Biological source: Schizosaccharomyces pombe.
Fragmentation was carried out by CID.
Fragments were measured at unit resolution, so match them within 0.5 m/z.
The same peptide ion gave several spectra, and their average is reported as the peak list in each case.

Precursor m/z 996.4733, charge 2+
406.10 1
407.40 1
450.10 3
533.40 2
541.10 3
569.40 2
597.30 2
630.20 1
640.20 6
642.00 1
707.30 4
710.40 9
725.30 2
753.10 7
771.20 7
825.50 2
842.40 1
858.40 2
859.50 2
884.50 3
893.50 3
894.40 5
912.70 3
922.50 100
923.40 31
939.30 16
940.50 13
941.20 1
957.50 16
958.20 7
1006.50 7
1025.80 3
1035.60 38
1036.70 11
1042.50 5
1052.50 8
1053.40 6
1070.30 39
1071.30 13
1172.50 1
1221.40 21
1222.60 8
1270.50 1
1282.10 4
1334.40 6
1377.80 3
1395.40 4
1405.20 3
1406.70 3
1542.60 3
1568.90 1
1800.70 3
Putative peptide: EM[Oxidation]FYALWIPDLFM[Oxidation]QR (confidence 0.99)
Modified residues: oxidation on M2 and oxidation on M13
Chemical formula: C94H134N20O24S2
Monoisotopic mass: 1990.9321 Da
Source protein: Ribonucleoside-diphosphate reductase large chain (cdc22, P36602)
Protein's organism: Schizosaccharomyces pombe
Fragment ions:
y3	450.10
y4	597.30
b5-H2O	640.20
y5	710.40
b6-H2O	753.10
b6	771.20
y7	922.50
y7 M+1	923.40
b7-H2O	939.30
b7	957.50
y8	1035.60
y8 M+1	1036.70
a8	1042.50
b8-H2O	1052.50
b8-H2O M+1	1053.40
b8	1070.30
b8 M+1	1071.30
y9	1221.40
y9 M+1	1222.60
y10	1334.40
b11	1395.40
b12	1542.60
b14-NH3	1800.70